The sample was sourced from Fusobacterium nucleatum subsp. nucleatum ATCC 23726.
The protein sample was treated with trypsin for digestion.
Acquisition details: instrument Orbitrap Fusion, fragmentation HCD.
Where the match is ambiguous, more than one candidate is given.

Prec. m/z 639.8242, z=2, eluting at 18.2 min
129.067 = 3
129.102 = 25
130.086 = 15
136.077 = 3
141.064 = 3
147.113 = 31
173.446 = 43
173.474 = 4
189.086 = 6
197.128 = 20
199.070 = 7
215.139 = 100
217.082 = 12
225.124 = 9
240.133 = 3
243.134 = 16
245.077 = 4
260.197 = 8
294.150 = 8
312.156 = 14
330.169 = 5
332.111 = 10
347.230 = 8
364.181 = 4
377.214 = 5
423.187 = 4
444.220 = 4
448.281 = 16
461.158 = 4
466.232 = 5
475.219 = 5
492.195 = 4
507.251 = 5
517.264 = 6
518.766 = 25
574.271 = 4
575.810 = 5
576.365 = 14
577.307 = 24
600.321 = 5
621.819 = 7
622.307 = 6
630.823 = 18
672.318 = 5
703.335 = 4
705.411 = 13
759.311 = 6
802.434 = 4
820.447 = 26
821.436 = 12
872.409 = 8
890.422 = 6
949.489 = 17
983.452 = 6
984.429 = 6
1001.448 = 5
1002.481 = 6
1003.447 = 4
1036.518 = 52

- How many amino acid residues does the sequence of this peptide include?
  Residue count: 11.

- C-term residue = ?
  K, that is, lysine.

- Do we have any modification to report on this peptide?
  None to report.

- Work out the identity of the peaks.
  129.102 [y1-18], 130.086 [y1-17], 147.113 [y1], 189.086 [int TS], 199.070 [int SE-18], 215.139 [a2], 217.082 [int SE], 225.124 [b2-18], 243.134 [b2], 245.077 [int ED], 260.197 [y2], 312.156 [b3-18], 330.169 [b3], 332.111 [int SED], 347.230 [y3], 448.281 [y4], 466.232 [y8-18^2], 518.766 [y9^2], 576.365 [y5], 630.823 [p-18^2], 705.411 [y6], 802.434 [y7-18], 820.447 [y7], 949.489 [y8], 1001.448 [b9-18], 1036.518 [y9]

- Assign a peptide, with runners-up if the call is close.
  * ELSEDEKTSIK	secure

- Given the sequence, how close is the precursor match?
  m/z (calc) = 639.8248; error = -1.0 ppm.

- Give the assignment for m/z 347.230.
  The ion y3 gives the peak at m/z 347.230; it corresponds to the last 3 residues (SIK), charge 1+.

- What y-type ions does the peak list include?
  y1, y2, y3, y4, y5, y6, y7, y8 and y9.